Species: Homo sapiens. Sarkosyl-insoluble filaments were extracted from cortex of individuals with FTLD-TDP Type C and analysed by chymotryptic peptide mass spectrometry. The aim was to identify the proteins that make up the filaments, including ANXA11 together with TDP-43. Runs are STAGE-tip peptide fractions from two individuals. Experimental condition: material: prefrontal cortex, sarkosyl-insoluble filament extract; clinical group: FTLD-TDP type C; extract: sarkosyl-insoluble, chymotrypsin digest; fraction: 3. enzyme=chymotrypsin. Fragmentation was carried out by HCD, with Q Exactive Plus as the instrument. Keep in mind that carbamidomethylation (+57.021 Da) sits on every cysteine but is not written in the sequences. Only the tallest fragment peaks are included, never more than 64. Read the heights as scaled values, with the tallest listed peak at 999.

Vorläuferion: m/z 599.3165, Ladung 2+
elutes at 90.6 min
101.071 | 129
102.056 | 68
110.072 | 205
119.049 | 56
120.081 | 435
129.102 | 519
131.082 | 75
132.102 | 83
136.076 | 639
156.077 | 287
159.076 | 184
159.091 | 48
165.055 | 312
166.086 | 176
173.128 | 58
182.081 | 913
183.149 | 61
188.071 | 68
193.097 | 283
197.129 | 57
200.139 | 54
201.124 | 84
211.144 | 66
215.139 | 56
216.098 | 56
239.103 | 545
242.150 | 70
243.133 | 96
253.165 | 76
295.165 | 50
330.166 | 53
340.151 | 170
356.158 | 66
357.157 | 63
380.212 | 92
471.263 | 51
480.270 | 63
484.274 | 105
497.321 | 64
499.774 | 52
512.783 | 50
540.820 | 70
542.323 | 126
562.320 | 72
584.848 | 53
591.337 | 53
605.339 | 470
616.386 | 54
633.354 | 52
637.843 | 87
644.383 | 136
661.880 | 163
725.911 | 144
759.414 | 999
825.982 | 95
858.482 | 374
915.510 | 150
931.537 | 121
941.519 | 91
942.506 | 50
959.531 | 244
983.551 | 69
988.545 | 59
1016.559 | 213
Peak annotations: 182.08 is y1, 239.10 is y2, 340.15 is y3, 497.32 is b4, 644.38 is b5, 759.41 is b6, 380.21 is b6++, 858.48 is b7, 959.53 is b8, 480.27 is b8++, 1016.56 is b9, 253.17 is b2-NH3, 941.52 is b8-H2O, 942.51 is b8-NH3, 471.26 is b8-H2O++, 499.77 is b9-H2O++, 931.54 is a8, 131.08 is internal TG-CO, 159.08 is internal TG, 173.13 is internal VT-CO, 201.12 is internal VT, 120.08 is imm F, 136.08 is imm Y
Candidates: {"IRINFDVTGY": "99%"}
Modified residues: none
Molecular formula: C55H84N14O16
Theoretical neutral mass: 1196.6190 Da
Explained intensity: 54%
Measured neutral mass: 1196.618 Da
Residues the ladder does not order: I1-N4